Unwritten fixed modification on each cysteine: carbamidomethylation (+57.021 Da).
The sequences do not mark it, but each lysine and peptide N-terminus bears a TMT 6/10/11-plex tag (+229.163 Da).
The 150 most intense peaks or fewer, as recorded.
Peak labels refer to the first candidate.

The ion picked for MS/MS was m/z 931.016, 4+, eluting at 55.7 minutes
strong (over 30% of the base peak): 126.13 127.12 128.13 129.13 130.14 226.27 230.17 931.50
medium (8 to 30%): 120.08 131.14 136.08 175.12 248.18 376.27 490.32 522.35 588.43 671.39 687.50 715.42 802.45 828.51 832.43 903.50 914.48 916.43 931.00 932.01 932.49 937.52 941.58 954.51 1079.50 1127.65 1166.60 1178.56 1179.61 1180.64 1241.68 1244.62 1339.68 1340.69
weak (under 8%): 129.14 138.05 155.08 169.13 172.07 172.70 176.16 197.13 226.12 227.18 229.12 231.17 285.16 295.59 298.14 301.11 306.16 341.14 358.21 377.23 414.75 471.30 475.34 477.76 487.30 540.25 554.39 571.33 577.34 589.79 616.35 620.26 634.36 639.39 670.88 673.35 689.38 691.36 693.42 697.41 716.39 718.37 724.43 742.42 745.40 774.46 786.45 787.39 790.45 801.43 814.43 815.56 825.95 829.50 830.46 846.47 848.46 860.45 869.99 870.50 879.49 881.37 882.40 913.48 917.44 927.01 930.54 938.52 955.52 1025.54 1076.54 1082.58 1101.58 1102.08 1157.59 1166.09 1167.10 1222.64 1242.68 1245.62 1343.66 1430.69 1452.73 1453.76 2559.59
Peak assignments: 376.27 [y1 +K], 475.34 [y2 +V], 588.43 [y3 +L], 687.50 [y4 +V], 815.56 [y5 +Q], 639.39 [y9++], 1339.68 [y20++], 377.23 [b1 +F], 490.32 [b2 +I], 522.35 [b5++ +PVK], 724.43 [b8++ +PCF], 869.99 [b10++ +YQ], 927.01 [b11++ +N], 1101.58 [b14++ +FSD], 1166.09 [b15++ +E], 1222.64 [b16++ +I], 1453.76 [b20++], 715.42 [b8-H2O++], 1157.59 [b15-NH3++], 554.39 [internal PVK], 120.08 [immonium F], 136.08 [immonium Y], 230.17 [tag ion], 126.13 [reporter], 127.12 [reporter], 128.13 [reporter], 129.13 [reporter], 129.14 [reporter], 130.14 [reporter], 131.14 [reporter], 231.17 [tag ion M+1], 870.50 [b10++ M+1], 1102.08 [b14++ M+1]
Best candidate: FIPVKPCFYQNFSDEIPVEHQVLVK, probability 0.99
Modified residues: only the fixed ones
Formula: C167[13C]12H273N36[15N]3O44S
Calculated mass: 3720.0358 Da
Explained intensity: 39%
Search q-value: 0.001
Protein: Secretory carrier-associated membrane protein 4 (SCAMP4, Q969E2)
Order not shown by the fragments: P3-K5, P6-F8, Y9-Q10, F12-D14, P17-H20

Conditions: Organism: Homo sapiens. Enzyme: trypsin. How were the spectra acquired? On Orbitrap Fusion, using HCD.